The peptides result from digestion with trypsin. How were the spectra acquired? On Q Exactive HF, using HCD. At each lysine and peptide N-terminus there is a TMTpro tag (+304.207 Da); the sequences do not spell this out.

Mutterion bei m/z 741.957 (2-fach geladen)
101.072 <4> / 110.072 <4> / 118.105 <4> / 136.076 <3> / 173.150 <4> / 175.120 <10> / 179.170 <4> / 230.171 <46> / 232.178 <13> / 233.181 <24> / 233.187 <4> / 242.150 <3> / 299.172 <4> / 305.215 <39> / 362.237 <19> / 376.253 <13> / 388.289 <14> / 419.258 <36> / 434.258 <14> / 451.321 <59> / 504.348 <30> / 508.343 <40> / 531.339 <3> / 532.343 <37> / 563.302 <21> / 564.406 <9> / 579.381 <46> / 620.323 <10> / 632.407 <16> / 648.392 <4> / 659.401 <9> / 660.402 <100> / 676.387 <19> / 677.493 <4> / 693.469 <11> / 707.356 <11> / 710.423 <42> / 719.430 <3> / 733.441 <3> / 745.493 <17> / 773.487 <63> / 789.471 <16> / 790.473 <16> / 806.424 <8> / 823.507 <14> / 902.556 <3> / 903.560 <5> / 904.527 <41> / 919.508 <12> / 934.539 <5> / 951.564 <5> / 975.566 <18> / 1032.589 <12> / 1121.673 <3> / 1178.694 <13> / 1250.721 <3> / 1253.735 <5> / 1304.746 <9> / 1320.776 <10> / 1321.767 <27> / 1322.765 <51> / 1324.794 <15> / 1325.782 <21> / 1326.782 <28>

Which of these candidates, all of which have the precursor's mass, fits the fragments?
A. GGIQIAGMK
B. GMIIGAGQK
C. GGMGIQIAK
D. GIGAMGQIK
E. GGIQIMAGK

GGIQIMAGK, option E. A count of matched b and y ions gives 11 for A, 6 for B, 5 for C, 8 for D and 15 for E.

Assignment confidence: very high, 99%
Fragment ions: {"101.07": "Imm-Q", "242.15": "internal IQ", "299.17": "internal GIQ", "305.22": "cleaved tag", "362.24": "b1", "419.26": "b2", "451.32": "y1", "504.35": "a3", "508.34": "y2", "532.34": "b3", "579.38": "y3", "632.41": "a4", "660.40": "b4", "710.42": "y4", "733.44": "precursor-NH3²⁺", "745.49": "a5", "773.49": "b5", "823.51": "y5", "904.53": "b6", "934.54": "y6-NH3", "951.56": "y6", "975.57": "b7", "1032.59": "b8", "1121.67": "y8"}